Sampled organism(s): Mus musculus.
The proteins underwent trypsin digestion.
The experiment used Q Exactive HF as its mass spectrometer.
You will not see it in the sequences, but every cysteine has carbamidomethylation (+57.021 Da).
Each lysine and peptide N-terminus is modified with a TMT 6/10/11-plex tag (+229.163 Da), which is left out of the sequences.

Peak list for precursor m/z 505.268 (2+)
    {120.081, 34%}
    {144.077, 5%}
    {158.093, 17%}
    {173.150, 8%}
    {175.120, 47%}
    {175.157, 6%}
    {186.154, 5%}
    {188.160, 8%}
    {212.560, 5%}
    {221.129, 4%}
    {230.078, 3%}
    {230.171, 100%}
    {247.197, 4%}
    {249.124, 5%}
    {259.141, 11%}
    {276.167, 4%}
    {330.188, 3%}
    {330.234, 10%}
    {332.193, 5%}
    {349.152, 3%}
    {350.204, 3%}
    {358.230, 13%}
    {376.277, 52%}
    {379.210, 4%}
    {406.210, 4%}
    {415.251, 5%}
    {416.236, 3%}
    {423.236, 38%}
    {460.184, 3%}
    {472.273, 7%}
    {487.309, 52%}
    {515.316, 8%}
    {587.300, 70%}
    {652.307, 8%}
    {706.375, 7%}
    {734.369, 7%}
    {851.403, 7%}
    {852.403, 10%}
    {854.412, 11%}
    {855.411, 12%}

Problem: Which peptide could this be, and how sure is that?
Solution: QGGDFTR
Confidence in the match: 99%
Not ruled out: none found

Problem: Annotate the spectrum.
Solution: [(230.171, "intact tag"), (587.300, "b4"), (175.120, "y1"), (423.236, "y3"), (120.081, "imm F"), (158.093, "y1-17"), (358.230, "b1"), (259.141, "y2-17"), (330.234, "a1"), (652.307, "y6"), (734.369, "b5"), (706.375, "a5"), (472.273, "b3"), (249.124, "FT internal"), (415.251, "b2"), (406.210, "y3-17"), (221.129, "FT-28 internal"), (276.167, "y2"), (230.078, "GGD internal")]

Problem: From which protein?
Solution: Peptidyl-prolyl cis-trans isomerase B (Ppib, P24369), residues 103 to 109 (shared; other genes: 1).

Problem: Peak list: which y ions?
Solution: y1, y2, y3 and y6.